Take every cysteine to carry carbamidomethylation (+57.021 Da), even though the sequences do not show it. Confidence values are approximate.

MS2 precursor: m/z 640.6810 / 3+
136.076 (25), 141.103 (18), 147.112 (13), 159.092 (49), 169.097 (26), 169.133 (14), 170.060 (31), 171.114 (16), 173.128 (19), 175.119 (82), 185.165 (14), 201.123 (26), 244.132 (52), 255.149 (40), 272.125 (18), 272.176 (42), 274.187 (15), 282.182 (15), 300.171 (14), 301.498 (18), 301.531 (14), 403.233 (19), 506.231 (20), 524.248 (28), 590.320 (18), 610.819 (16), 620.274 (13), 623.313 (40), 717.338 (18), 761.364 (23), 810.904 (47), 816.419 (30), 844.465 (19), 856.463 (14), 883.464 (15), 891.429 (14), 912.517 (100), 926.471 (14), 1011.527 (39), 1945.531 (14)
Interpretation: HLDSAVQGTVPALLDEVR - good, 90%
PTMs: none; Molecular formula: C83H138N24O28; Monoisotopic mass: 1919.0112 Da; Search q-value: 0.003; Protein's organism: Streptomyces peucetius; Measured neutral mass: 1919.021 Da
Marked peaks:
- 175.119: y1
- 274.187: y2
- 282.182: int(PAL)
- 403.233: y3
- 506.231: b5-18
- 524.248: b5
- 623.313: b6
- 883.464: y17-17^2+
- 891.429: b9-18
- 912.517: y8

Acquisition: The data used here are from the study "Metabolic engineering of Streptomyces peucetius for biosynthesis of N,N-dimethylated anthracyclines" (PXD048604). The sample originates from Streptomyces peucetius subsp. caesius. Enzyme: trypsin. Instrument: Q Exactive HF (fragmentation by HCD).